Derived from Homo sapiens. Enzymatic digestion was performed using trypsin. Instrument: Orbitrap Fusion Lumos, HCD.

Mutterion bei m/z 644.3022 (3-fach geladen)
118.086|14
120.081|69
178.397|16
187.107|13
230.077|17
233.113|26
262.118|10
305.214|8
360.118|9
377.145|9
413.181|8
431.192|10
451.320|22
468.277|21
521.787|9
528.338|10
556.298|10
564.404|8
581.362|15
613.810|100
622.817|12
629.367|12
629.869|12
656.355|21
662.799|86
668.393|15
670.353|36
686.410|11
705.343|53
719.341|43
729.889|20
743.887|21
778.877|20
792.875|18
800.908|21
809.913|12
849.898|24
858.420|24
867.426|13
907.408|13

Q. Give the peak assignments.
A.
m/z 613.810: b8-H3PO4++
m/z 662.799: b8++
m/z 120.081: F immonium
m/z 719.341: b9++
m/z 670.353: b9-H3PO4++
m/z 233.113: y2
m/z 849.898: b11++
m/z 858.420: b12-H3PO4++
m/z 800.908: b11-H3PO4++
m/z 468.277: b1
m/z 743.887: b10-H3PO4++
m/z 792.875: b10++
m/z 230.077: int. ND
m/z 581.362: b2
m/z 668.393: b3
m/z 118.086: y1
m/z 907.408: b12++
m/z 556.298: b7-H3PO4++
m/z 262.118: int. FN
m/z 521.787: b6++
m/z 377.145: int. FND
m/z 305.214: intact tag

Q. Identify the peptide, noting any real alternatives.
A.
* (+304.21)-YLSMSRS(+79.97)DIFNDV (good)
* (+304.21)-YLSMS(+79.97)RSDIFNDV (speculative)